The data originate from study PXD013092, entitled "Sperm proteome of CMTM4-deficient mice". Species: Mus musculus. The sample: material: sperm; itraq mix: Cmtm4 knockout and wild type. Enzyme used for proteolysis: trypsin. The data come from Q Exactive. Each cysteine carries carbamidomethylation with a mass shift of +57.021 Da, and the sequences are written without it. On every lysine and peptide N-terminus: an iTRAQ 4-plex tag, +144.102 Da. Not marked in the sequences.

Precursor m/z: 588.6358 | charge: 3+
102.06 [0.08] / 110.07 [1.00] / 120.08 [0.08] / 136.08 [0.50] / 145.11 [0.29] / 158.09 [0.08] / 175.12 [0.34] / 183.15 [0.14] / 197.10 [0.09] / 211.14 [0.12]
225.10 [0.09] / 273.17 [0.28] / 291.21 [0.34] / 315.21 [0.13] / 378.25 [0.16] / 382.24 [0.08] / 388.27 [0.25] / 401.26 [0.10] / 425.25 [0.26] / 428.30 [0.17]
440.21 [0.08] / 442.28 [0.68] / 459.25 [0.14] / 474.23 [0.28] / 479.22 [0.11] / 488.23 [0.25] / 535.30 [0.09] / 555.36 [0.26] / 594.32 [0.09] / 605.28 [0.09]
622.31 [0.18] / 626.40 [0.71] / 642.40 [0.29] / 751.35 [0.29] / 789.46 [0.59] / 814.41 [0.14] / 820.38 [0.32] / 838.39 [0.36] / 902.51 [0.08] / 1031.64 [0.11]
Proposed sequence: QWYESHYALPLGR
Match probability: 0.99
Modified residues: only the fixed ones; Calculated mass: 1762.8913 Da; Intensity explained: 75%; Backbone bonds with an ion: 10 of 12; Organism: Mus musculus
Fragment matches:
102.06	imm(E)
110.07	imm(H)
136.08	imm(Y)
145.11	whole tag
158.09	y1-NH3
175.12	y1
183.15	internal-LP-CO
197.10	internal-SH-CO
211.14	internal-LP
225.10	internal-SH
273.17	b1
425.25	y4-NH3
442.28	y4
459.25	b2
479.22	b6-H2O++
488.23	b6++
555.36	y5
594.32	a3
605.28	b8++
622.31	b3
626.40	y6
751.35	b4
789.46	y7
820.38	b5-H2O
838.39	b5